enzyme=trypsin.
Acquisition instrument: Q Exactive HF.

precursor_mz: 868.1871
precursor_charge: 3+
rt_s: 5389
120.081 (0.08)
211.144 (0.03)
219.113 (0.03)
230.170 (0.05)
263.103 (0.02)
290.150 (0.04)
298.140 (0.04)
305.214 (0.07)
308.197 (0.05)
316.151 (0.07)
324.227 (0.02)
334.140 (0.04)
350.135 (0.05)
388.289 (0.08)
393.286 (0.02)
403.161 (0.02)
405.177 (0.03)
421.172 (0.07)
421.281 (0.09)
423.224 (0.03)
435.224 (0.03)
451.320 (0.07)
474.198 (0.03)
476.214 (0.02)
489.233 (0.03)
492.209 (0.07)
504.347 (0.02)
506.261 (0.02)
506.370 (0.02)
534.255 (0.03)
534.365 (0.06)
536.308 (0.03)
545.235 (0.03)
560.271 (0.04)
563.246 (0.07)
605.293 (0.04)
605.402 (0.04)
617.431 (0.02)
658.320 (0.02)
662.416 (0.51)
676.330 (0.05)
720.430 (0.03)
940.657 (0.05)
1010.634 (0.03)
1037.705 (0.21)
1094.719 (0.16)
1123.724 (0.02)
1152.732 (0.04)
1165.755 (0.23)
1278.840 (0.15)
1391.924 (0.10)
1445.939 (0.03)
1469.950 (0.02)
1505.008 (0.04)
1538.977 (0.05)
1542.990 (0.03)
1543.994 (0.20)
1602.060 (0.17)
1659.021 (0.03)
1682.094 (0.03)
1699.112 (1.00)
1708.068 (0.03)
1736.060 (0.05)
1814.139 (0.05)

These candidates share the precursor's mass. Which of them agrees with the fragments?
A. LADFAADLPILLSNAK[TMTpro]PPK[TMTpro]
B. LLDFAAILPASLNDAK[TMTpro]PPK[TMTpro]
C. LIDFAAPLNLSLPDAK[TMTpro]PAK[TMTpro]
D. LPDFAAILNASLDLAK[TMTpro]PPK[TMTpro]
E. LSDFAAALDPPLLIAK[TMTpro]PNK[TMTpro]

Result: E, LSDFAAALDPPLLIAK[TMTpro]PNK[TMTpro].

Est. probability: 0.99
Fragment annotation:
1699.112: y10
662.416: y3
1165.755: y5
1602.060: y9
1094.719: y4
1278.840: y6
1391.924: y7
421.281: PPLL internal
120.081: F immonium
451.320: y1
305.214: cleaved tag
316.151: b3
421.172: SDFA internal
534.365: PPLLI internal
350.135: SDF internal
1814.139: y11
676.330: b7
940.657: PLLIAK[TMTpro] internal
308.197: PPL internal
290.150: FAA internal
605.293: b6
334.140: DFA internal
1505.008: y8
298.140: b3-H2O
605.402: PPLLIA internal
534.255: b5
219.113: FA internal
1682.094: y10-NH3
405.177: DFAA internal
211.144: PL internal
423.224: LDPP internal
504.347: AK[TMTpro] internal
658.320: b7-H2O
263.103: DF internal
506.261: a5
617.431: IAK[TMTpro] internal
324.227: PLL internal